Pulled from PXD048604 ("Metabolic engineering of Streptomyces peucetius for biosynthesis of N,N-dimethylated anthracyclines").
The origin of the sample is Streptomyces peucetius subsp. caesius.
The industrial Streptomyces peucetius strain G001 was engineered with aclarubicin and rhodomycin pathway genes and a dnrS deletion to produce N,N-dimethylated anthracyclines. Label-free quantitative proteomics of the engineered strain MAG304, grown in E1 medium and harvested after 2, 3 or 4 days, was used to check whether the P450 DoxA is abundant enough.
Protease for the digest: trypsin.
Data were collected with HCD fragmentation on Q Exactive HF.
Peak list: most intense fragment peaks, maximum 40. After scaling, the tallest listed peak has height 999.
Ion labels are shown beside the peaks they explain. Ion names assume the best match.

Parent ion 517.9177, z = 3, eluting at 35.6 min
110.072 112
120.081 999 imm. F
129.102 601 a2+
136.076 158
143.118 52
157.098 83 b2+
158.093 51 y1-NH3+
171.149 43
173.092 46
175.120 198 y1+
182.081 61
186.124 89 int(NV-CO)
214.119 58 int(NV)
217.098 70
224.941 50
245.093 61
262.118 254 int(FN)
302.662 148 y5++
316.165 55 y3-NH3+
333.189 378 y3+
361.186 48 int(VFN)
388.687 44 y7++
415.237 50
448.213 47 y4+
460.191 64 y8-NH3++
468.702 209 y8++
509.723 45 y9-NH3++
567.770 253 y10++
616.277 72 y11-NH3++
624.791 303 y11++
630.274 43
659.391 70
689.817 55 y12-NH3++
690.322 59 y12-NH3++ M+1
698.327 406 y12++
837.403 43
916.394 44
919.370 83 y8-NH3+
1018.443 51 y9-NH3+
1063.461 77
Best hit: GVFNVVC[+57.0215]GDRDTGR
Estimated probability: 99%
Modified residues: carbamidomethylation on C7
Precursor mass error: +3.4 ppm
Intensity explained: 83%
Protein: Gamma-aminobutyraldehyde dehydrogenase (OGH68_26705, A0ABY6ICG6)
Residues: 201-214
Species: Streptomyces peucetius